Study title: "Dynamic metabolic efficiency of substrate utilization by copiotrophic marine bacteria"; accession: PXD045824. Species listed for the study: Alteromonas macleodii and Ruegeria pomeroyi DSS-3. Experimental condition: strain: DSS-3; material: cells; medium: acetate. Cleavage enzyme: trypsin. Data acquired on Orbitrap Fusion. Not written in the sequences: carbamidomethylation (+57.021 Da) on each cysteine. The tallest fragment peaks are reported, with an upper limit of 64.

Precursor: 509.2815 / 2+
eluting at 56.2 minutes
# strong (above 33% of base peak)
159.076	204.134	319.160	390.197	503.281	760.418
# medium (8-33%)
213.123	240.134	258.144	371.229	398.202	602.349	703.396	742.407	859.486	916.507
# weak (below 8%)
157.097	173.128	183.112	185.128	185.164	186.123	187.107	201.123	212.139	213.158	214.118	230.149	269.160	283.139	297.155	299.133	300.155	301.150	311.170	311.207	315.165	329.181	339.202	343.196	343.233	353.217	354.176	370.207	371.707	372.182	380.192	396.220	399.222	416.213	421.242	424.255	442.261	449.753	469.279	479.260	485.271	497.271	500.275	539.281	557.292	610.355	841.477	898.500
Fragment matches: 204.134 y2 +GK | 319.160 y3 +D | 390.197 y4 +A | 503.281 y5 +I | 602.349 y6 +V | 703.396 y7 +T | 760.418 y8 +G | 859.486 y9 +V | 916.507 y10 +G | 159.076 b2 +TG | 258.144 b3 +V | 315.165 b4 +G | 416.213 b5 +T | 186.123 y2-H2O | 187.107 y2-NH3 | 301.150 y3-H2O | 485.271 y5-H2O | 343.196 y7-H2O++ | 742.407 y8-H2O | 371.707 y8-H2O++ | 841.477 y9-H2O | 421.242 y9-H2O++ | 898.500 y10-H2O | 449.753 y10-H2O++ | 240.134 b3-H2O | 297.155 b4-H2O | 398.202 b5-H2O | 497.271 b6-H2O | 610.355 b7-H2O | 230.149 a3 | 500.275 precursor-H2O++ | 157.097 GV internal | 173.128 TV-CO internal | 183.112 TV-H2O internal | 185.128 IA internal | 185.164 VI-CO internal | 201.123 TV internal | 213.158 VI internal | 214.118 GVG internal | 300.155 IAD internal | 371.229 GTVI internal | 399.222 VIAD internal
Putative peptide: TGVGTVIADGK
Confidence: 99%
Competing matches: none found
Modifications: none
Theoretical neutral mass: 1016.5502 Da
Precursor mass error: -1.7 ppm
Intensity explained: 88%
Bonds covered: 9 of 10
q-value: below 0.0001
Protein match: 3-oxoadipate CoA-succinyl transferase, alpha subunit (dxnG, Q5LNX1)
Protein positions: 122-132
Species: Ruegeria pomeroyi
Measured neutral mass: 1016.548 Da
Order not fixed by the main ion series: G10-K11